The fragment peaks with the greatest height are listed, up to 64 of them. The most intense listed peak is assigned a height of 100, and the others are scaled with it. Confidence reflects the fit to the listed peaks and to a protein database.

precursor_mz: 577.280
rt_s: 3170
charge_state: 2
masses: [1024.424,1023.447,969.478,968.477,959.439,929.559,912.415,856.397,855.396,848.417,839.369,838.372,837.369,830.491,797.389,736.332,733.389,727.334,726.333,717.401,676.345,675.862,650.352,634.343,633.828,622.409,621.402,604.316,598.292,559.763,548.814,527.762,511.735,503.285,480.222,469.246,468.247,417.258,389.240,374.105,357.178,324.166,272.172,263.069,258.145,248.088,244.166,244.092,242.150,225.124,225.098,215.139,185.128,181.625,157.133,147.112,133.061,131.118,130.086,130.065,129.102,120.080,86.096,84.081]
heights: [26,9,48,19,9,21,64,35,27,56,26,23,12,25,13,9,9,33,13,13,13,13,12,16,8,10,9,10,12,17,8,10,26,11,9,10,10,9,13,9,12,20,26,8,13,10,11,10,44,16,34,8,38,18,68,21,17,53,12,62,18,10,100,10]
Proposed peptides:
1. LQDM[+15.9949]FNLEK - 99%
Formula: C50H80N12O17S
Monoisotopic mass: 1152.5485 Da
Intensity explained: 34%
Residues whose order the peaks leave open: L1-Q2, L7-E8
Peak labels: Imm-K-NH3 at 84.081, Imm-L/I at 86.096, Imm-F at 120.080, y1-H2O at 129.102, y1-NH3 at 130.086, y1 at 147.112, b2-NH3 at 225.124, b2 at 242.150, y2-H2O at 258.145, b3 at 357.178, y3 at 389.240, y4 at 503.285, y8-H2O++ at 511.735, y5 at 650.352, y6-CH4SO at 733.389, y6 at 797.389, y7-CH4SO at 848.417, y7 at 912.415, y8-NH3 at 1023.447

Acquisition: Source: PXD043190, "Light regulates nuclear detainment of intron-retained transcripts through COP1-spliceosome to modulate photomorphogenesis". The biological material was derived from Arabidopsis thaliana. Recorded for this sample: genotype: DCS1 overexpression (YFP tag); treatment: immunoprecipitation bait DCS1 (YFP tag). Digested with trypsin. Precursors were fragmented using HCD; instrument: Orbitrap Fusion.